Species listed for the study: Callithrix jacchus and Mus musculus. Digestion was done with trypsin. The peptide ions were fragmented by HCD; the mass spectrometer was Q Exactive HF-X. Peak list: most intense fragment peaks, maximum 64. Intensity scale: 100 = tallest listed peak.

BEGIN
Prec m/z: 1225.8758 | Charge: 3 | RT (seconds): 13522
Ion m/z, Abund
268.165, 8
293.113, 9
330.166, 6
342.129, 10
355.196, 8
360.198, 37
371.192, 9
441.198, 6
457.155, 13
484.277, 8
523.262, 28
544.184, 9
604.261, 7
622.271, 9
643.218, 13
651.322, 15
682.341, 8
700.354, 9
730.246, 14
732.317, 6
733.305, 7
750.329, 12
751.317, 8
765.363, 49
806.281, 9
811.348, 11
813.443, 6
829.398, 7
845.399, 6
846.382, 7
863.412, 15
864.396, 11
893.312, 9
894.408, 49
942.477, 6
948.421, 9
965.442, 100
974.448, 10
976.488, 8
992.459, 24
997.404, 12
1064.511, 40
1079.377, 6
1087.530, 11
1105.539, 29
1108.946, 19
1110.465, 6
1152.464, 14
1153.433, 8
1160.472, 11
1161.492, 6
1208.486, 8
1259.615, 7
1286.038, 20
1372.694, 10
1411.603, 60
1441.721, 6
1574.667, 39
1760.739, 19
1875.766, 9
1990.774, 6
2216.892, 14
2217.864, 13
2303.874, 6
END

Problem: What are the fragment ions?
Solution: y3 +GQR 360.20 | y4 +Y 523.26 | y5 +Q 651.32 | y6 +N 765.36 | y7 +E 894.41 | y8 +A 965.44 | y9 +V 1064.51 | y11 +WC(cm) 1411.60 | y12 +Y 1574.67 | y14 +GE 1760.74 | y15 +D 1875.77 | y16 +D 1990.77 | y18 +PE 2216.89 | y18++ 1108.95 | y19++ +S 1152.46 | y22++ +PAV 1286.04 | b2 +YE 293.11 | b5 +SEL 622.27 | b6 +Q 750.33 | b7 +L 863.41 | b8 +E 992.46 | b9 +L 1105.54 | b12 +PAV 1372.69 | y8-NH3 948.42 | y10-NH3 1208.49 | b5-H2O 604.26 | b6-H2O 732.32 | b6-NH3 733.31 | b7-H2O 845.40 | b7-NH3 846.38 | b8-H2O 974.45 | b9-H2O 1087.53 | b13-H2O 1441.72 | internal-PAV 268.17 | internal-SEL 330.17 | internal-PED 342.13 | internal-PAVS 355.20 | internal-ELQ 371.19 | internal-PEDD 457.16 | internal-ELQL 484.28 | internal-PEDDGE 643.22

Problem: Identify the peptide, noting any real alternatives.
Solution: YESELQLELPAVSPEDDGEYWC(cm)VAENQYGQR (99%)

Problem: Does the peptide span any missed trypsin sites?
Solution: Zero.

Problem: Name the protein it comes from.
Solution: Myelin-associated glycoprotein (MAG, U3D298, Callithrix jacchus), residues 371 to 401.